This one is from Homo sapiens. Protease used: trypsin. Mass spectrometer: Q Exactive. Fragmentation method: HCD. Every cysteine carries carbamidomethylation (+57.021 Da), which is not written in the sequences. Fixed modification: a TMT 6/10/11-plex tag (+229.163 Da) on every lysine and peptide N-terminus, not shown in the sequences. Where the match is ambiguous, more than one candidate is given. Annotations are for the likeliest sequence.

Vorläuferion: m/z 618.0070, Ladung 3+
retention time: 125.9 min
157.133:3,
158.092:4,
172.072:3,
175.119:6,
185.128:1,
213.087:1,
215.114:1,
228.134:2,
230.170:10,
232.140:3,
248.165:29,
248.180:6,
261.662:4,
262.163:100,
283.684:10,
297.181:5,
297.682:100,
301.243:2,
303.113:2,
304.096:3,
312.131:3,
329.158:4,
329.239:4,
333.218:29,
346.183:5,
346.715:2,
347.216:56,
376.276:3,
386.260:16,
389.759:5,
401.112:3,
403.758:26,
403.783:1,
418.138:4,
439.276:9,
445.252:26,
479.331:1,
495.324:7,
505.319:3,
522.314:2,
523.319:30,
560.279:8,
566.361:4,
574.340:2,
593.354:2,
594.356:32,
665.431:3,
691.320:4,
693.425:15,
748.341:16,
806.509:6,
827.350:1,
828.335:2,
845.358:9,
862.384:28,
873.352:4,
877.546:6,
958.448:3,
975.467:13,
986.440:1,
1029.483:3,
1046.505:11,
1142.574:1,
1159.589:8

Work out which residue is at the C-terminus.
It is arginine (R).

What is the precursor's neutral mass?
Neutral mass: 1850.999 Da; formula: (m/z − 1.00728) × 3.

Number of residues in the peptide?
It contains 16 residues.

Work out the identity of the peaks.
175.119: y1, 232.140: y2, 346.183: y3, 445.252: y4, 560.279: y5, 691.320: y6, 748.341: y7, 862.384: y8, 975.467: y9, 1046.505: y10, 1159.589: y11, 329.239: b1, 386.260: b2, 523.319: b3, 262.163: b3^2, 594.356: b4, 297.682: b4^2, 693.425: b5, 347.216: b5^2, 806.509: b6, 403.758: b6^2, 877.546: b7, 439.276: b7^2, 158.092: y1-NH3, 215.114: y2-NH3, 329.158: y3-NH3, 845.358: y8-NH3, 958.448: y9-NH3, 1029.483: y10-NH3, 301.243: a1, 495.324: a3, 566.361: a4, 665.431: a5, 157.133: int. LA-CO, 172.072: int. NG, 185.128: int. LA, 228.134: int. IN, 303.113: int. NGM, 304.096: int. GMD, 418.138: int. NGMD, 230.170: intact tag

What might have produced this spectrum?
VGHAVLAINGMDVNGR 99%

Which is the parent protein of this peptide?
Trafficking protein particle complex subunit 4 (TRAPPC4, Q9Y296), residues 59 to 74.

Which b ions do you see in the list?
b1, b2, b3, b4, b5, b6 and b7.

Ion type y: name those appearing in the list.
y1, y2, y3, y4, y5, y6, y7, y8, y9, y10 and y11.

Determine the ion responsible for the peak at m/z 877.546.
m/z 877.546 is b7: the first 7 residues (VGHAVLA), charge 1+.